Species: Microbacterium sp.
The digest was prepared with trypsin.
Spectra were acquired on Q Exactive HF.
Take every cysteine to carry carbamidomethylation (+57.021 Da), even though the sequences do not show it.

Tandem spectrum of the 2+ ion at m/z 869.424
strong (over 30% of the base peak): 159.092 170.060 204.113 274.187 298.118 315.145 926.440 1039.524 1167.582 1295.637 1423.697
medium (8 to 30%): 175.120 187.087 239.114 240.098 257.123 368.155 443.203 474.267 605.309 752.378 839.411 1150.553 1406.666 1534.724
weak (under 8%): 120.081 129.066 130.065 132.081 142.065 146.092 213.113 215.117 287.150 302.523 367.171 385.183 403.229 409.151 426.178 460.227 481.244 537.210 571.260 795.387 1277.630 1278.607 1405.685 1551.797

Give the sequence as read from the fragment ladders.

The precursor ion at m/z 869.424 carries charge 2+, so its neutral mass is 1736.833 Da.

Here is the y series, read from the C-terminus and starting from water plus a proton (19.018):
y1 175.120: +156.102 = R
y2 274.187: +99.067 = V
y3 403.229: +129.042 = E
y4 474.267: +71.038 = A
y5 605.309: +131.042 = M
y6 752.378: +147.069 = F
y7 839.411: +87.033 = S
y8 926.440: +87.029 = S
y9 1039.524: +113.084 = L/I
y10 1167.582: +128.058 = Q
y11 1295.637: +128.055 = Q
y12 1423.697: +128.060 = Q
The whole peptide (MH+) lies 314.14 above the last y ion, matching possibly Q + W

Here is the b series, read from the N-terminus and starting from a proton (1.007):
b2 315.145: +314.138 = possibly Q + W
b3 443.203: +128.058 = Q
b4 571.260: +128.057 = Q

From these steps alone: [gap 314.138]QQQLSSFMAEVR. Mass does not tell L from I, so L stands for either.

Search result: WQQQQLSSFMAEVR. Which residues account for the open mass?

314.138 = WQ (calculated 314.138)
The peptide's calculated mass is 1736.830 Da.

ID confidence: secure
Annotation:
120.081  F immonium
159.092  W immonium
175.120  y1
257.123  QQ internal
274.187  y2
287.150  a2
298.118  b2-NH3
315.145  b2
385.183  QQQ internal
403.229  y3
426.178  b3-NH3
443.203  b3
474.267  y4
571.260  b4
605.309  y5
752.378  y6
839.411  y7
926.440  y8
1039.524  y9
1150.553  y10-NH3
1167.582  y10
1277.630  y11-H2O
1278.607  y11-NH3
1295.637  y11
1405.685  y12-H2O
1406.666  y12-NH3
1423.697  y12
1534.724  y13-NH3